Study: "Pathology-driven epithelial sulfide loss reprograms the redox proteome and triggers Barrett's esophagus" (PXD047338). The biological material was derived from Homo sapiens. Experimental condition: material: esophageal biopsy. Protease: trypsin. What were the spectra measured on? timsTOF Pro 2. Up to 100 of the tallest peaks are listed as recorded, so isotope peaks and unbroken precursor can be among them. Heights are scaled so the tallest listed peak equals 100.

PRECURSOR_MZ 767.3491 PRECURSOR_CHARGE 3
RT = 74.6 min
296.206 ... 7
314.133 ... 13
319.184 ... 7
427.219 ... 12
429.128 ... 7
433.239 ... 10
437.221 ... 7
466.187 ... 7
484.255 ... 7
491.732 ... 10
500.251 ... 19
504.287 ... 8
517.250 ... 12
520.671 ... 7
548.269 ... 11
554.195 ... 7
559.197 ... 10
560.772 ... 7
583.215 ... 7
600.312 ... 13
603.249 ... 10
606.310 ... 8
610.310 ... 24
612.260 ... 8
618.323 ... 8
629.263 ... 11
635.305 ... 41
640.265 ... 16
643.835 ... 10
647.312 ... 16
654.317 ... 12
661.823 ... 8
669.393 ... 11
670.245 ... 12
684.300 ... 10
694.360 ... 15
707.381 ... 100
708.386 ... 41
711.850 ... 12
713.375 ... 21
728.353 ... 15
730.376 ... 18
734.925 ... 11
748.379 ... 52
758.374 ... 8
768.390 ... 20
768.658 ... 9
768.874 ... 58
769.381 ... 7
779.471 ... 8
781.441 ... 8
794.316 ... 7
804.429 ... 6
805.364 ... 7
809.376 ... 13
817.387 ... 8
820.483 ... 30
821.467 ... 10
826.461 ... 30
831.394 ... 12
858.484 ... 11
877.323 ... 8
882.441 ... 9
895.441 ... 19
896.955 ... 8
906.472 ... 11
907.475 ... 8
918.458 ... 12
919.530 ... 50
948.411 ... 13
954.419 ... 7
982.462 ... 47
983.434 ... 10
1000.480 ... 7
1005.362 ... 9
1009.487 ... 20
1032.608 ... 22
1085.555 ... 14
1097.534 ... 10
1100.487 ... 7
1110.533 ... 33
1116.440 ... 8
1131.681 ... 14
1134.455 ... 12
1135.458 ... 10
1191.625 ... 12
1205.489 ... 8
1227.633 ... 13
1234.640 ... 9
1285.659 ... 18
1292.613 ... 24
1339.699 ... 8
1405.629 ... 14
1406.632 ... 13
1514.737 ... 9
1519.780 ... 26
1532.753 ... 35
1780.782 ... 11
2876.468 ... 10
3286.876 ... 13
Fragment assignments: 748.379 -> y7, 982.462 -> y9, 635.305 -> y6, 895.441 -> y8, 500.251 -> b5-H2O, 730.376 -> y7-H2O, 647.312 -> b6, 1405.629 -> b14, 948.411 -> b9, 1406.632 -> b14 M+1, 918.458 -> y9-CH4SO, 1134.455 -> b11, 548.269 -> y5, 491.732 -> y9++, 1135.458 -> b11 M+1, 433.239 -> y4, 1205.489 -> b12, 1116.440 -> b11-H2O, 769.381 -> b8-CH4SO
Assignment: SIM[+15.9949]GLEGEDEGAISM[+15.9949]LSDNTAK
Estimated probability: 0.90
Competing matches: n/a
PTMs: oxidation on M3 and oxidation on M15 | Elemental formula: C92H154N24O40S2 | Cleavages seen: 10 of 21 | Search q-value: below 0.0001 | Organism: Homo sapiens | Neutral mass: 2299.025 Da